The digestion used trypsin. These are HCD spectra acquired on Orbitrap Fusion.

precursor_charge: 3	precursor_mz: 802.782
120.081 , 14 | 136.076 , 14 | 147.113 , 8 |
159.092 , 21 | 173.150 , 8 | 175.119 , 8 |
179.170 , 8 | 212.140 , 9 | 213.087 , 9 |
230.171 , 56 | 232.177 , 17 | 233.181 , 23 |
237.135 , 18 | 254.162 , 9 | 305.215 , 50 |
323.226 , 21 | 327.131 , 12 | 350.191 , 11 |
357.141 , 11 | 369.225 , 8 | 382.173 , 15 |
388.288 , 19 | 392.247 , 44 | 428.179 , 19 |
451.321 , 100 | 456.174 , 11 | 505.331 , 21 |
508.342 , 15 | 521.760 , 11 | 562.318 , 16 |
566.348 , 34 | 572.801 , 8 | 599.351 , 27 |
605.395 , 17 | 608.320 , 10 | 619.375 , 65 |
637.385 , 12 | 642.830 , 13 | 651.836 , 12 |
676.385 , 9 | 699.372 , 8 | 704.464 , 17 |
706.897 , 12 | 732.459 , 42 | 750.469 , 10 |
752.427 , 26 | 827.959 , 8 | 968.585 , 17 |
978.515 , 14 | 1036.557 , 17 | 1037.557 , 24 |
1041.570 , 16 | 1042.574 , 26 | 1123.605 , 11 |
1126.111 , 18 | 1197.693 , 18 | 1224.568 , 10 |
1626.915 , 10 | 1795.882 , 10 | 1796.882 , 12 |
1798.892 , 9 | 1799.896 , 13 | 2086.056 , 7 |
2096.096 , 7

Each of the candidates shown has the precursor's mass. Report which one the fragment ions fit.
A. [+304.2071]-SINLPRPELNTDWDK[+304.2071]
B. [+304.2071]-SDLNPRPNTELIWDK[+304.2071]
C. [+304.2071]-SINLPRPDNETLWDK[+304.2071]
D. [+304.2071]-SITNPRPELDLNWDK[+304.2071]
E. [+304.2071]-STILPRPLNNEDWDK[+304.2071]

Final answer: C, [+304.2071]-SINLPRPDNETLWDK[+304.2071].

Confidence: 0.99
Ion assignments: 159.092: imm(W), 305.215: intact tag, 327.131: internal-PDN, 392.247: b1, 451.321: y1, 456.174: internal-PDNE, 505.331: b2, 566.348: y2, 599.351: b8(2+), 619.375: b3, 704.464: a4, 732.459: b4, 752.427: y3, 827.959: b12(2+), 968.585: b6-17, 978.515: b14(2+), 1197.693: b8